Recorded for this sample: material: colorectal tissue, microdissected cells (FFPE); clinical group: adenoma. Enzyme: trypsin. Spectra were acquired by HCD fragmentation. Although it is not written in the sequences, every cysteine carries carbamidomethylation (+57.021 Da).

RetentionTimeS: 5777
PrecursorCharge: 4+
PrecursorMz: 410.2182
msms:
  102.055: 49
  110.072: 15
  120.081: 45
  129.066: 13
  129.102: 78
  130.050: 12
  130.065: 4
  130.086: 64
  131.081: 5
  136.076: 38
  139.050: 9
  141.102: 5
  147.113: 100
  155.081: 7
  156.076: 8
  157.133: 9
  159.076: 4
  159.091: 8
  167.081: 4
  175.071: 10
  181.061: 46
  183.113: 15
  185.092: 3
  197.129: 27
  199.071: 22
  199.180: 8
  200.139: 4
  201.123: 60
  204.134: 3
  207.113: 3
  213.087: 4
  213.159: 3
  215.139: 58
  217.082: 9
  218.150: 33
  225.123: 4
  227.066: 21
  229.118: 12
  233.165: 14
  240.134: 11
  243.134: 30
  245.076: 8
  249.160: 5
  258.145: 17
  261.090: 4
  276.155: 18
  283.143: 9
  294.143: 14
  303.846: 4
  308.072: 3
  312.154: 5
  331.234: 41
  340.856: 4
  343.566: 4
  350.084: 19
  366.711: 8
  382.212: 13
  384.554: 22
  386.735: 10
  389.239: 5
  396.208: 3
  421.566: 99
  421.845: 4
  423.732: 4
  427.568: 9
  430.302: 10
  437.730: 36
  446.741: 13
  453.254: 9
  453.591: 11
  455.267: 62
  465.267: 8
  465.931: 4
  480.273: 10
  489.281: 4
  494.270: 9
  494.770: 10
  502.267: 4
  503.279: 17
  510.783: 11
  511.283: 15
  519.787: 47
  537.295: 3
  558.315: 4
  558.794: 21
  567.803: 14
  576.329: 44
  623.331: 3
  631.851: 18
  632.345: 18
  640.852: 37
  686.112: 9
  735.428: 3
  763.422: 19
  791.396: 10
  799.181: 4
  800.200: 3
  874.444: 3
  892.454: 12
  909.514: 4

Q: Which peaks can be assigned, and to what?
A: 102.055 a1; 110.072 Imm-H; 129.102 y1-H2O; 130.086 y1-NH3; 147.113 y1; 217.082 a2; 227.066 b2-H2O; 245.076 b2; 258.145 y2-H2O; 276.155 y2; 303.846 y7 3+; 384.554 y9 3+; 386.735 y6 2+; 389.239 y3; 427.568 y10 3+; 455.267 y7 2+; 465.267 y11 3+; 503.279 y4; 510.783 y8-H2O 2+; 519.787 y8 2+; 576.329 y9 2+; 631.851 y10-H2O 2+; 632.345 y10-NH3 2+; 640.852 y10 2+; 909.514 y7

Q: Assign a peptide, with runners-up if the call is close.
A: EDLEIEHRINIEK
How sure: 99%
Also possible: none

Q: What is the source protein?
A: A-kinase anchor protein 9 (AKAP9, Q99996), residues 642 to 654.

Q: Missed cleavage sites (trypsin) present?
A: 1 left uncut: after R8.

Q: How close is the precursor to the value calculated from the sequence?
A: The theoretical m/z is 410.2178, which gives an error of +1.0 ppm.

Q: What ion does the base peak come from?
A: m/z 147.113 is assigned as y1, that is, the last residue (K), charge 1+.